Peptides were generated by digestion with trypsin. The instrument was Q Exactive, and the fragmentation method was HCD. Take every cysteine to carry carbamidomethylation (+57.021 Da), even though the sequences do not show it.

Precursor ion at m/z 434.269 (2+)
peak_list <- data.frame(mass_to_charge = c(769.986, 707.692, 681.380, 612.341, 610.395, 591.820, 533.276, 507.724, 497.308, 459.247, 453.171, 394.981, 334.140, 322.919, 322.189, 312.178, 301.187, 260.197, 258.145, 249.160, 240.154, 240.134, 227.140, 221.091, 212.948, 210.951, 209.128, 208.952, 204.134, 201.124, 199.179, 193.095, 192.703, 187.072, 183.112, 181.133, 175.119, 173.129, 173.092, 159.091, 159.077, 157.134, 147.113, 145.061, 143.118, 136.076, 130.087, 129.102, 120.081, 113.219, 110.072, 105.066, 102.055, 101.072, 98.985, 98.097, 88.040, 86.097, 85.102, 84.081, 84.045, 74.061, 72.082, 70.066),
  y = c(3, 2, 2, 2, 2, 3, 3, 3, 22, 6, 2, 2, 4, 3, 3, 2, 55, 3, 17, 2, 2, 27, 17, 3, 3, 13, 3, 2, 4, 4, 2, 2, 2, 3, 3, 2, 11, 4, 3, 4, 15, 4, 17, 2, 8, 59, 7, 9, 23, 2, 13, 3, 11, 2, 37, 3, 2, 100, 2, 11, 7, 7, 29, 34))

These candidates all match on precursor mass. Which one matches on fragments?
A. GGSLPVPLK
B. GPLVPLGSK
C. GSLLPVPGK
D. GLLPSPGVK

C, i.e. GSLLPVPGK. b and y ions with a match: 2 for A, 1 for B, 8 for C and 1 for D.

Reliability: high
Annotated peaks: 86.097: imm(L/I), 301.187: y3, 70.066: imm(P), 72.082: imm(V), 240.134: b3-H2O, 497.308: y5, 258.145: b3, 147.113: y1, 84.081: imm(K-NH3), 129.102: y1-H2O, 130.087: y1-NH3, 173.129: internal-SL-CO, 201.124: internal-SL, 204.134: y2, 183.112: internal-SL-H2O, 145.061: b2, 610.395: y6, 249.160: y5(2+)